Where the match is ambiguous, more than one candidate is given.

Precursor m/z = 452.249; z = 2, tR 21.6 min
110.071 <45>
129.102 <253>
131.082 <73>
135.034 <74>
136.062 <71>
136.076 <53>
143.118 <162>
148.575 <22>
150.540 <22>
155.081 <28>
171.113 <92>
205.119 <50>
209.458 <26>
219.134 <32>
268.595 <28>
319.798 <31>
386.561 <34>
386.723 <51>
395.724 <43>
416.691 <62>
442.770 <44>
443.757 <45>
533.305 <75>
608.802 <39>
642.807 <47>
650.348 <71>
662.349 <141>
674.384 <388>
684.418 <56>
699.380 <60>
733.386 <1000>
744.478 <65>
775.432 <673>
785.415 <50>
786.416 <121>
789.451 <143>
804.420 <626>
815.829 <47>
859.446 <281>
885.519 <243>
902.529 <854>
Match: VAAERATSV
Confidence: confident, 99%
PTMs: none
Calculated monoisotopic mass: 902.4821 Da
Matched intensity: 37%
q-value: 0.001
Organism: Homo sapiens
Residues whose order the peaks leave open: R5-T7
Peak labels:
733.386 → y7
804.420 → y8
143.118 → a2
662.349 → y6
786.416 → b8
171.113 → b2
533.305 → y5
699.380 → b7
205.119 → y2

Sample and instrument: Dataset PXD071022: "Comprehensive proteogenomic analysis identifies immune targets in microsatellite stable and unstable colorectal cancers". Sampled organism(s): Homo sapiens. HLA class I immunopeptidomics of primary colorectal tumours was combined with matched RNA-seq. The aim was to find tumour-associated and aberrantly expressed tumour-specific antigens, and to test whether microsatellite-stable tumours are antigen poor compared with microsatellite-unstable ones. Each tumour gave one immunoprecipitation, injected twice. Sample details: material: primary tumor tissue (colon); clinical group: colorectal signet ring cell carcinoma; extract: HLA class I peptides (W6/32 immunoprecipitation). Data were acquired on peptides that had not been treated with a protease. The mass spectrometer was Orbitrap Ascend.